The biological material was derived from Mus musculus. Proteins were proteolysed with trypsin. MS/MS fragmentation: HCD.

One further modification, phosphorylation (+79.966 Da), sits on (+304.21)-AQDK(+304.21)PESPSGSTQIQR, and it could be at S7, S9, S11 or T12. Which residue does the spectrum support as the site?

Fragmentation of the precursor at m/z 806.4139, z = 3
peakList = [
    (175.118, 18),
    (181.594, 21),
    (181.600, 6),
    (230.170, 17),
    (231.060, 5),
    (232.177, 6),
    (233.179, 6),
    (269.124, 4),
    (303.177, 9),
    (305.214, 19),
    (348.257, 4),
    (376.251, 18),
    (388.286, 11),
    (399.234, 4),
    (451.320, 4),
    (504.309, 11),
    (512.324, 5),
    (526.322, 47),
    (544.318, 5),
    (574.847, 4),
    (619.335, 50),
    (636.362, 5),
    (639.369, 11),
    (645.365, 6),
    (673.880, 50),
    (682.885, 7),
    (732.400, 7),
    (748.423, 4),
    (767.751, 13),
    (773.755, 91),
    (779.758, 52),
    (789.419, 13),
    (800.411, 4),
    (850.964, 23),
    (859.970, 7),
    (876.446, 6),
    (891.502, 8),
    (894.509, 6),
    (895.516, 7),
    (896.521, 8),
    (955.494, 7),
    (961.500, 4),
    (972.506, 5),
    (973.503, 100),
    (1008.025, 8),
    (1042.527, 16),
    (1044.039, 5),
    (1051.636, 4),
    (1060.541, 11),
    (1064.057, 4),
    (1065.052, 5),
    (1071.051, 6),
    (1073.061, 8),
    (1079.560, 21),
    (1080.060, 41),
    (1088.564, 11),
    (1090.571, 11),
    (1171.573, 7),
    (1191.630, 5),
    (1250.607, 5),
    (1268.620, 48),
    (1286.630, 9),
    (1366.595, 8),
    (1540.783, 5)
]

The modification sits at S7, so the peptide is (+304.21)-AQDK(+304.21)PES(+79.97)PSGSTQIQR. The assignment to S7 agrees with y8 at 876.446 and y9 at 973.503, while the assignment to S9 does not. ion(s): y6 at 732.400, y7 at 789.419 and y9 at 973.503 | fits: S7 | does not fit: S11. Modification at S7 explains y6 at 732.400, y7 at 789.419 and y9 at 973.503; modification at T12 does not.

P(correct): 99%
Assignments: y1 = 175.118, y2 = 303.177, intact tag = 305.214, a1 = 348.257, b1 = 376.251, y3-NH3 = 399.234, b2 = 504.309, b4^2 = 526.322, y4 = 544.318, b5^2 = 574.847, b3 = 619.335, b6^2 = 639.369, y5 = 645.365, b7-H3PO4^2 = 673.880, y6 = 732.400, precursor-H3PO4^3 = 773.755, y7 = 789.419, precursor-H2O^3 = 800.411, y13-H3PO4^2 = 850.964, y8 = 876.446, y9-H2O = 955.494, y15-H3PO4^2 = 972.506, y9 = 973.503, y10-H3PO4 = 1042.527, b4 = 1051.636, y11-H3PO4 = 1171.573, y12-H3PO4 = 1268.620, y12 = 1366.595